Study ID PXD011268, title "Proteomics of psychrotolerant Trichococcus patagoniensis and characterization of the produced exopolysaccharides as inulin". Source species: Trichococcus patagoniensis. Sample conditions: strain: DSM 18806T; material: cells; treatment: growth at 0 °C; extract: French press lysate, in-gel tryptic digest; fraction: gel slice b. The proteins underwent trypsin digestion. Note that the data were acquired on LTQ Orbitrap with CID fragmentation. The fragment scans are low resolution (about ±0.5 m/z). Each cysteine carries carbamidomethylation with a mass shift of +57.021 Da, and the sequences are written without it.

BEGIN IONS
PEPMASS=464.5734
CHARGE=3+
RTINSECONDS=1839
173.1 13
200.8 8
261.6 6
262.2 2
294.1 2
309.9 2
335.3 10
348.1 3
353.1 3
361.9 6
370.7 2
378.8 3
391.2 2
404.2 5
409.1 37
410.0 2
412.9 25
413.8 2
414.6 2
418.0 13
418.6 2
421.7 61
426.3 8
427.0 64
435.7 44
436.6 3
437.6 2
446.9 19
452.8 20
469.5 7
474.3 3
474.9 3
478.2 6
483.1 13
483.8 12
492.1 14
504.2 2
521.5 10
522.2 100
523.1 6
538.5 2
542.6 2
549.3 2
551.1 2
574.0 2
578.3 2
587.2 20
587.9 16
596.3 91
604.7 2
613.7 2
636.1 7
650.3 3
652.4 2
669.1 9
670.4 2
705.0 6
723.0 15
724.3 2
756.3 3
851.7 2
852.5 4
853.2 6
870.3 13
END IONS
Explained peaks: 294.1 is y2; 669.1 is y5; 335.3 is y5 2+; 756.3 is y6; 378.8 is y6 2+; 596.3 is y10 2+; 200.8 is b2; 636.1 is b6; 723.0 is b7; 587.2 is y10-H2O 2+; 173.1 is a2; 409.1 is y3 or b4; 435.7 is y7 2+ or b8 2+; 483.1 is y8-H2O 2+ or b9-H2O 2+; 492.1 is y8 2+ or b9 2+; 522.2 is y4 or b5; 870.3 is y7 or b8
ID: SLAHLNSFLDKM[Oxidation]
Match probability: 0.99
Modified residues: oxidation on M12 | Chemical formula: C61H98N16O19S | Theoretical neutral mass: 1390.6915 Da | Matched intensity: 53% | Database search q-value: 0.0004 | From protein: Glutamate--tRNA ligase (gltX, A0A2T5IJI4) | Protein's organism: Trichococcus patagoniensis | Precursor neutral mass: 1390.698 Da | Stretches of unproven order: S1-L2, A3-N6, F8-D10, K11-M12